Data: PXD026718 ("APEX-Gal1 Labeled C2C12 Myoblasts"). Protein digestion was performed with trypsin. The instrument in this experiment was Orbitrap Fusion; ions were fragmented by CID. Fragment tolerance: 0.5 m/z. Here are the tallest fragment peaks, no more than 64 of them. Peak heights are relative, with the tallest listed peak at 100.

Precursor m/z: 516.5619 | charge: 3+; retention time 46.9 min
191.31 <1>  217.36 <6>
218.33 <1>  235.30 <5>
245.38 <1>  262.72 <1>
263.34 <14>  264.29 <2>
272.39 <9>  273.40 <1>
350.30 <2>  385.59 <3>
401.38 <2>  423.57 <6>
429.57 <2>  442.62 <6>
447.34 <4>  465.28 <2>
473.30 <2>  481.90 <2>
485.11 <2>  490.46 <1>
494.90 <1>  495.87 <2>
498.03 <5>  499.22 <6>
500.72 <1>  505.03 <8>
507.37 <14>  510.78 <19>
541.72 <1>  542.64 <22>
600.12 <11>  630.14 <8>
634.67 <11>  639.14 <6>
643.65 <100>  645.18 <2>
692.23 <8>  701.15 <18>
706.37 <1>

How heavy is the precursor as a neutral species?
1546.664 Da; that is (m/z − 1.00728) times 3.

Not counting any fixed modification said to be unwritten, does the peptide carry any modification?
No, none to report.

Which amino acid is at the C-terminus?
R, arginine.

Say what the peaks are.
y2 = 272.39 | y6²⁺ = 385.59 | y7²⁺ = 442.62 | y9²⁺ = 542.64 | y10²⁺ = 600.12 | y11²⁺ = 643.65 | y12²⁺ = 701.15 | b2 = 263.34 | b11²⁺ = 639.14 | y8-H2O²⁺ = 498.03 | y11-H2O²⁺ = 634.67 | b4-H2O = 447.34 | b11-H2O²⁺ = 630.14 | a2 = 235.30 | prec-H2O³⁺ = 510.78

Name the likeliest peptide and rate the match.
FDSDAENPRDEPR, 0.99